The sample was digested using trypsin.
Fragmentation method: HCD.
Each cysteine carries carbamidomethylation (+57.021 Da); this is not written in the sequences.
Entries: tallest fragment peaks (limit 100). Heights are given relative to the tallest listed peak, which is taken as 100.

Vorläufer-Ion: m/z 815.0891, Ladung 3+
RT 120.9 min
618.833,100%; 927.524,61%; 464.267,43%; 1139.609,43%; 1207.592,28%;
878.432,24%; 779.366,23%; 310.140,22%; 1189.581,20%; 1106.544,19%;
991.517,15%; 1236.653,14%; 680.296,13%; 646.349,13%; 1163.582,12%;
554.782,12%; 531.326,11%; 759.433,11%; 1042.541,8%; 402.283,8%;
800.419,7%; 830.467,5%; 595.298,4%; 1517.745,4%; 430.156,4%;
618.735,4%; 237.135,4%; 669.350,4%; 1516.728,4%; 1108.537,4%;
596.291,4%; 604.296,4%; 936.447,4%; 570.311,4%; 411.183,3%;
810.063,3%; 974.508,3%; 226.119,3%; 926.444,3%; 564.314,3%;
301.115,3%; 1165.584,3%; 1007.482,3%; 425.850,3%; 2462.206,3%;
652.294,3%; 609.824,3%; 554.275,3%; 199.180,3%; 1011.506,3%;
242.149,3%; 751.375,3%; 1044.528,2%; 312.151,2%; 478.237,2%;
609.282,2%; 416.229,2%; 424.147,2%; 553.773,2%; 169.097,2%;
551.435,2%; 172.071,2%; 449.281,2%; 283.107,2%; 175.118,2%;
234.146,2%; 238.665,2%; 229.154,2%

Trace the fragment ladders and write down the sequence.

Precursor: m/z 815.0891; charge: 3+; neutral mass: 2442.245 Da.

Reading from the C-terminal end, the y series starts at water plus a proton (19.018):
y ion 402.283: +383.265 = a stretch of undetermined residues
y ion 531.326: +129.043 = E
y ion 646.349: +115.023 = D
y ion 759.433: +113.084 = L/I
y ion 830.467: +71.034 = A
y ion 927.524: +97.057 = P
y ion 1042.541: +115.017 = D
y ion 1139.609: +97.068 = P
y ion 1236.653: +97.044 = P
Step from the last y ion to MH+: 1206.60 = a stretch of undetermined residues

b ions: N-terminus first, starting mass one proton (1.007):
b2 172.071: +171.064 = a gap that fits G + N (order open)
b3 301.115: +129.044 = E
b4 430.156: +129.041 = E
b6 680.296: +250.140 = a gap that fits H + L/I (order open)
b7 779.366: +99.070 = V
b8 878.432: +99.066 = V
b9 991.517: +113.085 = L/I
b10 1106.544: +115.027 = D
b11 1207.592: +101.048 = T
b ion 1516.728: +309.136 = a stretch of undetermined residues

These steps get as far as (171.064 Da)EE(250.140 Da)VVLDTPPDPALDE(383.265 Da), leaving the gaps open. Read L as L or I.

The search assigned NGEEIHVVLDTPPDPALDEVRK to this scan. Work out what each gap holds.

The gap of 171.064 is NG, calculated 171.064.
The gap of 250.140 is IH, calculated 250.143.
The gap of 383.265 is VRK, calculated 383.264.
Calculated mass 2442.239 Da; observed 2442.245 Da.

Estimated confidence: near certain
Labelled peaks: {"internal PA": 169.097, "b2": 172.071, "internal HV": 237.135, "b3-H2O": 283.107, "b3": 301.115, "internal PPD": 310.140, "y3": 402.283, "internal DTPP": 411.183, "b4": 430.156, "y8++": 464.267, "y4": 531.326, "b10++": 553.773, "b10++ isotope": 554.275, "y10++": 570.311, "b11-H2O++": 595.298, "b11++": 604.296, "internal PDPALD": 609.282, "y11-H2O++": 609.824, "y11++": 618.833, "y5": 646.349, "y12++": 669.350, "b6": 680.296, "a7": 751.375, "y6": 759.433, "b7": 779.366, "y7": 830.467, "b8": 878.432, "y8": 927.524, "b9-NH3": 974.508, "b9": 991.517, "y9": 1042.541, "b10": 1106.544, "y10": 1139.609, "b11-H2O": 1189.581, "b11": 1207.592, "y11": 1236.653, "b14": 1516.728}